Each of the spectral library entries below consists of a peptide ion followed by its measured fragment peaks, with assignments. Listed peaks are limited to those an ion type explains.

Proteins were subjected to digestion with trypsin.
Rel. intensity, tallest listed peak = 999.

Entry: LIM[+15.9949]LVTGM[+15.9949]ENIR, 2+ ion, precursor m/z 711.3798
1131.584: 147 y10-CH4SO
1048.543: 193 y9
984.548: 489 y9-CH4SO
935.461: 325 y8
871.461: 514 y8-CH4SO
836.392: 687 y7
772.394: 999 y7-CH4SO
735.346: 220 y6
671.348: 366 y6-CH4SO
487.296: 119 b4
459.299: 80 a4
402.248: 96 y3
374.210: 989 b3
360.195: 278 int. M[+15.9949]LV
310.211: 113 b3-CH4SO
288.203: 101 y2
227.175: 434 b2
199.181: 630 a2
175.119: 573 y1
158.092: 107 y1-NH3
How sure: 99%

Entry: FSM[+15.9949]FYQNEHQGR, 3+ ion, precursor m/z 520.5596
1178.531: 63 y9
1031.468: 89 y8
868.396: 106 y7
851.376: 58 y7-NH3
740.342: 175 y6
589.771: 51 y9++
516.238: 76 y8++
497.260: 145 y4
426.192: 83 y7-NH3++
360.199: 145 y3
235.075: 101 int. SM[+15.9949]
232.140: 160 y2
207.113: 150 a2
175.119: 353 y1
158.093: 83 y1-NH3
136.076: 661 Imm-Y
120.081: 999 Imm-F
How sure: 99%